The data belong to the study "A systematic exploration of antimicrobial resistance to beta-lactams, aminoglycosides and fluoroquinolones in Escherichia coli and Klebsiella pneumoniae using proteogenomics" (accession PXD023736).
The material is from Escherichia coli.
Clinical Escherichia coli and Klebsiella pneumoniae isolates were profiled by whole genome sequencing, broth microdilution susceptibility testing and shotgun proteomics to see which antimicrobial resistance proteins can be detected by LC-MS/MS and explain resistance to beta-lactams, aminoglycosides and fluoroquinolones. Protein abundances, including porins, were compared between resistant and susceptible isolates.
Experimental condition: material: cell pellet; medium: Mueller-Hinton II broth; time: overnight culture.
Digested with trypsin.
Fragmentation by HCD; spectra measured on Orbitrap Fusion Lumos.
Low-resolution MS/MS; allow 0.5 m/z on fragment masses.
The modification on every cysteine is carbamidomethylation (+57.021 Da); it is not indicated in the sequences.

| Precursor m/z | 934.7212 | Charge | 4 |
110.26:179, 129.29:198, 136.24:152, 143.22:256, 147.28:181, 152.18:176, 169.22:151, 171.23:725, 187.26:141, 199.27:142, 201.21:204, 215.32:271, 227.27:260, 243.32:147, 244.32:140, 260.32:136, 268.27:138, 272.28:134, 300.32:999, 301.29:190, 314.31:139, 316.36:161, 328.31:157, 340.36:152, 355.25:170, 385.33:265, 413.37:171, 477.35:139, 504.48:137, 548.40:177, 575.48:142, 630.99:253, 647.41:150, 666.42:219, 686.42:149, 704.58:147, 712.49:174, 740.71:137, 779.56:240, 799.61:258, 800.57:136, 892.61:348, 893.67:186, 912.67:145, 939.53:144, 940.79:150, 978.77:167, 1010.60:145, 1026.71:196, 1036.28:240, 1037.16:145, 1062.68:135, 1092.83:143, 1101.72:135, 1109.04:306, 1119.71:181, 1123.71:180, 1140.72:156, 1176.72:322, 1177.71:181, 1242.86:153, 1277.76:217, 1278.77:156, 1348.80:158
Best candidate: VAEIPELHAVSEFIHFACTSEDINNLSHALMLK (highly likely, 90%)
Chemical formula: C166H259N43O51S2 | Precursor error: +3.2 ppm | Explained intensity: 41% | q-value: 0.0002 | Source protein: Adenylosuccinate lyase (purB, P0AB89) | Location: 104-136 | Protein's organism: Escherichia coli
Identified fragments: 110.26 = immonium H, 129.29 = y1-H2O, 143.22 = a2, 147.28 = y1, 171.23 = b2, 243.32 = y2-NH3, 260.32 = y2, 272.28 = a3, 300.32 = b3, 385.33 = a4, 413.37 = b4, 504.48 = y4, 575.48 = y5, 712.49 = y6, 799.61 = y7, 800.57 = y7 iso1, 912.67 = y8, 1026.71 = y9, 1109.04 = y29^3+, 1123.71 = y10-NH3, 1140.72 = y10